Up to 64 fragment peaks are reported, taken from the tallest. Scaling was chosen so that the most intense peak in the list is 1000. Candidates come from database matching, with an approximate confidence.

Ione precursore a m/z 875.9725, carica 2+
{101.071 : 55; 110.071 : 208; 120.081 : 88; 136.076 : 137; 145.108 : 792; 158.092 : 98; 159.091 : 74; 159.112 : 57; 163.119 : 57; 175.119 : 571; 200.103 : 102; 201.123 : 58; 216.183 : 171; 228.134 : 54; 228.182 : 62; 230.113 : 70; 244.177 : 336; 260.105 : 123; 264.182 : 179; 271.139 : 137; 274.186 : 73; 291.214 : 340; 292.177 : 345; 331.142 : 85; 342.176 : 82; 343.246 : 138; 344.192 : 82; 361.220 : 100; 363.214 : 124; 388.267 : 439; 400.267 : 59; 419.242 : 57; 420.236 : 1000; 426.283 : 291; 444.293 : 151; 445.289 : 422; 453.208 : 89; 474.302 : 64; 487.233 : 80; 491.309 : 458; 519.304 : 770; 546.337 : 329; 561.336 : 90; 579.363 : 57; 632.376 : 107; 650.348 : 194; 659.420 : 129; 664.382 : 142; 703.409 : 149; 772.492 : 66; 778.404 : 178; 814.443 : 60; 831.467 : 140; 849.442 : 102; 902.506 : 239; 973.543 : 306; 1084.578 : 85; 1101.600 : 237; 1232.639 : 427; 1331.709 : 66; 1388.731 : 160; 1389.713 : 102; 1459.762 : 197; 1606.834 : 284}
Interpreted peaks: 175.119 is y1 +R, 274.186 is y2 +V, 361.220 is y3 +S, 474.302 is y4 +I, 561.336 is y5 +S, 632.376 is y6 +A, 703.409 is y7 +A, 831.467 is y8 +Q, 902.506 is y9 +A, 973.543 is y10 +A, 1101.600 is y11 +Q, 1232.639 is y12 +M, 1331.709 is y13 +V, 1388.731 is y14 +G, 1459.762 is y15 +A, 292.177 is b1 +[iTRAQ4plex]-F, 363.214 is b2 +A, 420.236 is b3 +G, 519.304 is b4 +V, 650.348 is b5 +M, 778.404 is b6 +Q, 849.442 is b7 +A, 158.092 is y1-NH3, 344.192 is y3-NH3, 814.443 is y8-NH3, 1084.578 is y11-NH3, 264.182 is a1, 491.309 is a4, 200.103 is internal QA, 201.123 is internal SI, 228.134 is internal AGV, 230.113 is internal AAS, 260.105 is internal MQ, 271.139 is internal QAA, 331.142 is internal MQA, 342.176 is internal AAQA, 101.071 is Imm-Q, 120.081 is Imm-F, 145.108 is intact tag
Candidate sequences:
- [iTRAQ4plex]-FAGVMQAAQAASISVR, 0.99
Modifications: an iTRAQ 4-plex tag on the N-terminus
Elemental formula: C73[13C]3H127N22[15N]O22S
Precursor error: -0.8 ppm
Matched intensity: 66%
Cleavages seen: 15 of 15
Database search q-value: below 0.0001
Protein match: Hydroxymethylglutaryl-CoA lyase, mitochondrial (Hmgcl, P38060)
Protein positions: 150-165
Observed mass: 1749.930 Da

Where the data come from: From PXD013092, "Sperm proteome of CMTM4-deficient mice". Sample source (organism): Mus musculus. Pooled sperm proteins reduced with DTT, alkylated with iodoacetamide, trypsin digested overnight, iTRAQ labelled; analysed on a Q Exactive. The sample: material: sperm; itraq mix: Cmtm4 knockout and wild type. Digestion: trypsin. Spectrometer: Q Exactive.